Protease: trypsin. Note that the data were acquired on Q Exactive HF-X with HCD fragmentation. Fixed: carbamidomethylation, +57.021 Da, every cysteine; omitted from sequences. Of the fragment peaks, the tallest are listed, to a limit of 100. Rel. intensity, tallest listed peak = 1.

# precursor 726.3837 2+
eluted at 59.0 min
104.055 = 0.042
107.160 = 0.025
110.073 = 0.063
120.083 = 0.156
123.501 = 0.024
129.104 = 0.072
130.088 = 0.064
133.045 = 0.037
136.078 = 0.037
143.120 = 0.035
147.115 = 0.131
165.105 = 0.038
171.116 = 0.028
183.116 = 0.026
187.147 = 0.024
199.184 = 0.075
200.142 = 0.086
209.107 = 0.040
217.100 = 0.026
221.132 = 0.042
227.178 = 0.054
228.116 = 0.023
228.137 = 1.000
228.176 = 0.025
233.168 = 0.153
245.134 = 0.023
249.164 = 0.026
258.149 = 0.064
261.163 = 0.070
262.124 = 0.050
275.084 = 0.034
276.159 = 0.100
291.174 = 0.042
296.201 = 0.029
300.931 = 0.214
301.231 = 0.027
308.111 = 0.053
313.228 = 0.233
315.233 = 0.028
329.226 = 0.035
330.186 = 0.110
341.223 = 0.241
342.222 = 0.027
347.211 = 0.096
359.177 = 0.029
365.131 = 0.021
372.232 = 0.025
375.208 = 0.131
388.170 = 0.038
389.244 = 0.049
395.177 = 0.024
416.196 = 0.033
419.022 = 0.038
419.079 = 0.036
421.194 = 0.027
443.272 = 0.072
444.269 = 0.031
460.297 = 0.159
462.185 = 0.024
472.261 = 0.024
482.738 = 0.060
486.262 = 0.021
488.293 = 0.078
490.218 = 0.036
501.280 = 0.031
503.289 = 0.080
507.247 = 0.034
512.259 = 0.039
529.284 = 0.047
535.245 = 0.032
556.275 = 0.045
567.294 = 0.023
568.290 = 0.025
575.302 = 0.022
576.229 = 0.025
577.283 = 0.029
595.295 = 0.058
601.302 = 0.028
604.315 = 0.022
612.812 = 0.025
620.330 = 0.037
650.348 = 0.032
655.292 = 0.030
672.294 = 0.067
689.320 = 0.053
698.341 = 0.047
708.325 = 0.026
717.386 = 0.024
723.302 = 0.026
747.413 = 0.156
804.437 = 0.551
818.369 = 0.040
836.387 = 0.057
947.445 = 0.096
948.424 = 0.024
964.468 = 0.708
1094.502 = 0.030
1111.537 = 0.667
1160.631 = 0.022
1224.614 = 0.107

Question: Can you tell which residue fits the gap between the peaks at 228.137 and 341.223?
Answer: The distance between the peaks is 113.086, which fits the residue mass of leucine or isoleucine (L/I), 113.084.

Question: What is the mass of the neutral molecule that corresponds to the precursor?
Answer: 1450.753 Da. Working: subtract the proton mass 1.00728 from the m/z, then multiply by 2.

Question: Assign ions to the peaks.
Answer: 147.12 y1; 276.16 y2; 389.24 y3; 503.29 y4; 747.41 y6; 804.44 y7; 964.47 y8; 482.74 y8²⁺; 1111.54 y9; 556.28 y9²⁺; 1224.61 y10; 612.81 y10²⁺; 228.14 b3; 341.22 b4; 488.29 b5; 129.10 y1-H2O; 130.09 y1-NH3; 258.15 y2-H2O; 486.26 y4-NH3; 947.45 y8-NH3; 1094.50 y9-NH3; 200.14 a3; 313.23 a4; 460.30 a5; 143.12 internal-GL-CO; 171.12 internal-GL; 199.18 internal-LL-CO; 227.18 internal-LL; 233.17 internal-LF-CO; 245.13 internal-PF; 261.16 internal-LF; 262.12 internal-FN; 308.11 internal-FC; 359.18 internal-PFN; 365.13 internal-FCG; 375.21 internal-FNI; 416.20 internal-GPFN; 421.19 internal-LFC; 462.19 internal-FCGP; 472.26 internal-PFNI; 601.30 internal-PFNIE; 120.08 F immonium; 133.05 C(cam) immonium

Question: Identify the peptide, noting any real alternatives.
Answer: GGLLFCGPFNIEK, very strong, 99%

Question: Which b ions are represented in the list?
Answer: b3, b4 and b5.